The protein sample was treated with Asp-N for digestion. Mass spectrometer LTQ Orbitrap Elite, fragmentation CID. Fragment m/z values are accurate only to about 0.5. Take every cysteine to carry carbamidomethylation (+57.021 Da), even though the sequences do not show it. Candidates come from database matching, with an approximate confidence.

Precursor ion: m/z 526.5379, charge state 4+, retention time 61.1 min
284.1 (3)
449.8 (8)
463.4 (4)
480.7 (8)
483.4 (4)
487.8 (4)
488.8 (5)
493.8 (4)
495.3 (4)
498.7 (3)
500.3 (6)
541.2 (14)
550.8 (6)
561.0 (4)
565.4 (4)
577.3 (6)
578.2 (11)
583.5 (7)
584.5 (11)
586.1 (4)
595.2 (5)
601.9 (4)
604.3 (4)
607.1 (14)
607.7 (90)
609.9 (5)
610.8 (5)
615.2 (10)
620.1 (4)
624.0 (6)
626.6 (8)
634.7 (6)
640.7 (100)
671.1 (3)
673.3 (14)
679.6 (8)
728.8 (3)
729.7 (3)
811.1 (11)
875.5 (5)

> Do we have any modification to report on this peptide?
Negative.

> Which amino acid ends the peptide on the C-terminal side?
Glutamine, symbol Q.

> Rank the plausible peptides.
SPVAEYVEKTTPGEKKVLQ - 0.99

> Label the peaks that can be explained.
640.7	y17^3
607.7	y16^3
615.2	y11^2 or y5
449.8	y8^2
679.6	y12^2
500.3	y9^2
875.5	b8
284.1	b3